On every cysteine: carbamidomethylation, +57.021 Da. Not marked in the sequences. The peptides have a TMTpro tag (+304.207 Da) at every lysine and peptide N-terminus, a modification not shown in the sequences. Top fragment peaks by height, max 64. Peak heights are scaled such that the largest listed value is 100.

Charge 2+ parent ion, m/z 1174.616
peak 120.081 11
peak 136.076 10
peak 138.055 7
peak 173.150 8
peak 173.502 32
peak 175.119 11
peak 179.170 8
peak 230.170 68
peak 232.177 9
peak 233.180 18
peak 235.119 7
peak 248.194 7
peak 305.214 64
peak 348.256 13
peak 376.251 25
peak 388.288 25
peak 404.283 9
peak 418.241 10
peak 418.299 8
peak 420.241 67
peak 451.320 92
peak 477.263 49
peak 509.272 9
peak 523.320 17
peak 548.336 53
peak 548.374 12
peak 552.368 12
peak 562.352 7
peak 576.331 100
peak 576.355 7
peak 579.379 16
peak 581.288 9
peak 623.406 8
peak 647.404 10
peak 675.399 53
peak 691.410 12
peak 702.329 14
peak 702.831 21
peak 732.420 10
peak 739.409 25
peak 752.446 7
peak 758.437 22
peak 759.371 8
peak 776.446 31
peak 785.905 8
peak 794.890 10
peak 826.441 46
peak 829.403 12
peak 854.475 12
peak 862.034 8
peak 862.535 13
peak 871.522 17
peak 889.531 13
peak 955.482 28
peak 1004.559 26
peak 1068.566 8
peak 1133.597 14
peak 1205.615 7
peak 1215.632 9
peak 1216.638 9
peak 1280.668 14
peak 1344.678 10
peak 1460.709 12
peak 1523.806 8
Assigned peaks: 451.32 = y1 +K | 579.38 = y2 +Q | 739.41 = y3 +C | 826.44 = y4 +S | 955.48 = y5 +E | 1068.57 = y6 +I | 1215.63 = y7 +F | 1344.68 = y8 +E | 420.24 = b1 +D | 477.26 = b2 +G | 576.33 = b3 +V | 675.40 = b4 +V | 776.45 = b5 +T | 889.53 = b6 +I | 1004.56 = b7 +D | 1133.60 = b8 +E | 1280.67 = b9 +F | 562.35 = y2-NH3 | 758.44 = b5-H2O | 871.52 = b6-H2O | 548.34 = a3 | 647.40 = a4 | 120.08 = imm(F) | 305.21 = cleaved tag | 1216.64 = y7 M+1
Interpretation: DGVVTIDEFIESCQK
How sure: 99%
PTMs: only the fixed ones
Share of listed intensity explained: 61%
Cleavages seen: 14 of 14
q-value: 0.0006
Source protein: Kv channel-interacting protein 4 (Kcnip4, Q99MG9)
Location: 221-235
Species: Rattus norvegicus
Measured neutral mass: 2347.217 Da

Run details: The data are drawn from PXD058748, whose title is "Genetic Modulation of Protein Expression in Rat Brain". In terms of species, the sample is from Rattus norvegicus. Experimental condition: material: whole brain. Protein cleavage by trypsin. Instrument and fragmentation method: Orbitrap Fusion, HCD.